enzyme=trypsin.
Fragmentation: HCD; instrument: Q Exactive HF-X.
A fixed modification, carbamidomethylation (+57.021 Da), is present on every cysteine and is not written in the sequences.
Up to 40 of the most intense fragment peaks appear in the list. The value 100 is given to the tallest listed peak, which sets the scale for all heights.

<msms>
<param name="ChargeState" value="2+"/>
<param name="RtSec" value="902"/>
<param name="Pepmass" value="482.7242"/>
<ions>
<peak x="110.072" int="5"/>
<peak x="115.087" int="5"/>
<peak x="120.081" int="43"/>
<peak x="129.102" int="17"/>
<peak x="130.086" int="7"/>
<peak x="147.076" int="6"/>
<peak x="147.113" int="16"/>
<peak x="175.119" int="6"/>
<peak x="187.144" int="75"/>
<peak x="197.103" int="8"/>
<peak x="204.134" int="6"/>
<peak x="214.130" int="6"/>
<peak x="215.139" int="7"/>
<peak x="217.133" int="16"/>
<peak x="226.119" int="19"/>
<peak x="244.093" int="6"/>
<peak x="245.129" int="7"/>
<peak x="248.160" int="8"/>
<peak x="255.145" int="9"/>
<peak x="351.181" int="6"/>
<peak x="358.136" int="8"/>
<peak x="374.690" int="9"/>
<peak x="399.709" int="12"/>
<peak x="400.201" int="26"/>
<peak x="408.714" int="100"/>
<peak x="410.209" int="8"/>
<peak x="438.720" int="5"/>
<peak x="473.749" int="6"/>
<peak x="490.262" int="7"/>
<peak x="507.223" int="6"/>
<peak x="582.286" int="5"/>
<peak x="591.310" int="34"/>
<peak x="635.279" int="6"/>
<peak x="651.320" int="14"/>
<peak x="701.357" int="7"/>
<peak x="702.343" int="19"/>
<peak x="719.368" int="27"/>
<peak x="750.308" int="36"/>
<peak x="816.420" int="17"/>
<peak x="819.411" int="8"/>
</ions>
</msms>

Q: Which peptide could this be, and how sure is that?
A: TIDQNMDK
Confidence: confident
Also possible: none

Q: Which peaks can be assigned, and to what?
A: a2 = 187.144 | y6 = 750.308 | y1-H2O = 129.102 | y1 = 147.113 | int. DQN = 358.136 | b2 = 215.139 | y1-NH3 = 130.086 | y5 = 635.279 | y4 = 507.223